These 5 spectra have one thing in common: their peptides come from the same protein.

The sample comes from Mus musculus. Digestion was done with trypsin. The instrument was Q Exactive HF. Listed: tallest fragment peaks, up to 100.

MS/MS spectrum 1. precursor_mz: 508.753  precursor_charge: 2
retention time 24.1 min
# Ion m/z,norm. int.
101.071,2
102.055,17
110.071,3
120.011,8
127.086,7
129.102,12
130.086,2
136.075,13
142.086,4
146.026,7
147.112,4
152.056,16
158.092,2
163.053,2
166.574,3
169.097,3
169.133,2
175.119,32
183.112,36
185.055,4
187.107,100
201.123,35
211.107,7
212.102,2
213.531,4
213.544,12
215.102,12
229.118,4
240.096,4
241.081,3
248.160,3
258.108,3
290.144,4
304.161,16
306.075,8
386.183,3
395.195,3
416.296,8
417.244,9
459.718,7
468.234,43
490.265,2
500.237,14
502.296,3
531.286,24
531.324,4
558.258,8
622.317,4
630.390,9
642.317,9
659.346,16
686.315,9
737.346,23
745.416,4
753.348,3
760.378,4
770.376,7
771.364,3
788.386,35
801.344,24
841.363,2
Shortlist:
#1 EVEQNLER - 0.99
Peak annotations: 101.071 imm. Q | 102.055 a1 | 158.092 y1-NH3 | 175.119 y1 | 201.123 a2 | 211.107 b2-H2O | 229.118 b2 | 304.161 y2 | 386.183 y6-NH3++ | 417.244 y3 | 500.237 p-NH3++ | 531.286 y4 | 642.317 y5-NH3 | 659.346 y5 | 770.376 y6-H2O | 771.364 y6-NH3 | 788.386 y6

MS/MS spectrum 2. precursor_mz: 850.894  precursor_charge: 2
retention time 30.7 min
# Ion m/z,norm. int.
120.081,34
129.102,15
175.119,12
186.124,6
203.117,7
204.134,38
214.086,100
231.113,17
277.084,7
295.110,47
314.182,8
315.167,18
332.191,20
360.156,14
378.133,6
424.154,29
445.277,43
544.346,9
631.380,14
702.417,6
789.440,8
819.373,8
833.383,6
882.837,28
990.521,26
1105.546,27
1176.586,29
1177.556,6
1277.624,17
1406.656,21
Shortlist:
#1 FM[Oxidation]ETADSNSASVLQGK - 0.99
Peak annotations: 120.081 imm. F | 129.102 y1-H2O | 186.124 y2-H2O | 204.134 y2 | 231.113 b2-CH4SO | 277.084 int. M[Oxidation]E | 295.110 b2 | 314.182 y3-H2O | 315.167 y3-NH3 | 332.191 y3 | 360.156 b3-CH4SO | 378.133 int. M[Oxidation]ET | 424.154 b3 | 445.277 y4 | 544.346 y5 | 631.380 y6 | 702.417 y7 | 789.440 y8 | 990.521 y10 | 1105.546 y11 | 1176.586 y12 | 1277.624 y13 | 1406.656 y14

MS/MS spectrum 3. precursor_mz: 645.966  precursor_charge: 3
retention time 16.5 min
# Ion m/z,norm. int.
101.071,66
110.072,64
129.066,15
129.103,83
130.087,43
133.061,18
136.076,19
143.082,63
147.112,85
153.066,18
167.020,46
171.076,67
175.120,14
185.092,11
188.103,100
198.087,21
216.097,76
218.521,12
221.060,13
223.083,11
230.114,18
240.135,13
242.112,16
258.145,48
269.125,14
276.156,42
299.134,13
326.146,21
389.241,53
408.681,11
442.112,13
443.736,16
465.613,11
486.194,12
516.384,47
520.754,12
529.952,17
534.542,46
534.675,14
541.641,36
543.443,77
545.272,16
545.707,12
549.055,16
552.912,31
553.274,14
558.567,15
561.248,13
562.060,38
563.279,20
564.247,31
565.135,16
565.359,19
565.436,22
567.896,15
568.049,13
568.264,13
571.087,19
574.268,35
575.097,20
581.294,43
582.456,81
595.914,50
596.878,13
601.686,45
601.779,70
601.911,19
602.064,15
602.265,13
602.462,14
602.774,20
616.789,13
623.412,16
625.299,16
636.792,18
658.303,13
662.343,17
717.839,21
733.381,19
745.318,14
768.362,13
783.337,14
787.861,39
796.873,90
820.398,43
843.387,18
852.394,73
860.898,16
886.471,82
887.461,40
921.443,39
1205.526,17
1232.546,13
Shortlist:
#1 NTQGTTTSSHTSASADIEK - 0.99
Peak annotations: 101.071 imm. Q | 110.072 imm. H | 129.103 y1-H2O | 130.087 y1-NH3 | 147.112 y1 | 188.103 a2 | 198.087 b2-H2O | 216.097 b2 | 230.114 int. ASA | 258.145 y2-H2O | 276.156 y2 | 326.146 b3-H2O | 389.241 y3 | 520.754 y10-H2O++ | 574.268 y17+++ | 602.265 b12++ | 616.789 y12++ | 658.303 y13-H2O++ | 662.343 y6 | 717.839 y14++ | 733.381 y7 | 768.362 y15++ | 787.861 y16-H2O++ | 796.873 y16++ | 820.398 y8 | 852.394 y17-NH3++ | 860.898 y17++ | 921.443 y9

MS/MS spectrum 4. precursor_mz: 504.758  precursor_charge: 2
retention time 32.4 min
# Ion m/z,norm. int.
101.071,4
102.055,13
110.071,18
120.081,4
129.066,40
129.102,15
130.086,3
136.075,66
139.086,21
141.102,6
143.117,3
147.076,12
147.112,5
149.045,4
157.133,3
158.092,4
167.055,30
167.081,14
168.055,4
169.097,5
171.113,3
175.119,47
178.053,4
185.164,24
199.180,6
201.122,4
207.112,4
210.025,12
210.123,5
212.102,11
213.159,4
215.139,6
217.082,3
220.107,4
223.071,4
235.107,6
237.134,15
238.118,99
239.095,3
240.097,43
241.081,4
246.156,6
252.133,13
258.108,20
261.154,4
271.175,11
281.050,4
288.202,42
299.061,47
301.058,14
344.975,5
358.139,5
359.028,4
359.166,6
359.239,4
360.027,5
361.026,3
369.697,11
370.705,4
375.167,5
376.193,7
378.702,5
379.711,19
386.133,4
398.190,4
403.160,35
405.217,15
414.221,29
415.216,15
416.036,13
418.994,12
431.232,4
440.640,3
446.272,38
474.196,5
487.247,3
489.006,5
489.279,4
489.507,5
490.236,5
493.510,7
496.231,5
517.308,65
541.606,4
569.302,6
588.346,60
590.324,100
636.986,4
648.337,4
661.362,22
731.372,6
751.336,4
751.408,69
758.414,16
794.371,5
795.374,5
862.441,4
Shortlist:
#1 EQYAASLAR - 0.99
Peak annotations: 101.071 imm. Q | 102.055 a1 | 136.075 imm. Y | 158.092 y1-NH3 | 175.119 y1 | 240.097 b2-H2O | 241.081 b2-NH3 | 246.156 y2 | 258.108 b2 | 359.239 y3 | 403.160 b3-H2O | 431.232 y8-H2O++ | 446.272 y4 | 474.196 b4-H2O | 517.308 y5 | 588.346 y6 | 751.408 y7 | 862.441 y8-NH3

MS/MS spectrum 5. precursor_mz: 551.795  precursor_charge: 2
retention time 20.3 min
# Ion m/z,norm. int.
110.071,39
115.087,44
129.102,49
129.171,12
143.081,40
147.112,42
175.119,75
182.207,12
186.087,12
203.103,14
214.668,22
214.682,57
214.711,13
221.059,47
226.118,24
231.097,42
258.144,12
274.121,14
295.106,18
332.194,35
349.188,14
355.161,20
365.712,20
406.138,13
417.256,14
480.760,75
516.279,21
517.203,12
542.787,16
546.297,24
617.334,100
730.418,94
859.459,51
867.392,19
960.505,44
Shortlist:
#1 AATELAENKR - 0.99
Peak annotations: 115.087 a2 | 143.081 b2 | 175.119 y1 | 203.103 int. TE-CO | 226.118 b3-H2O | 231.097 int. TE | 355.161 b4-H2O | 365.712 y6++ | 417.256 y3 | 480.760 y8++ | 516.279 y9++ | 542.787 p-H2O++ | 546.297 y4 | 617.334 y5 | 730.418 y6 | 859.459 y7 | 960.505 y8

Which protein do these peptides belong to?
Microtubule-actin cross-linking factor 1, isoforms 1/2/3/4 (Macf1, Q9QXZ0).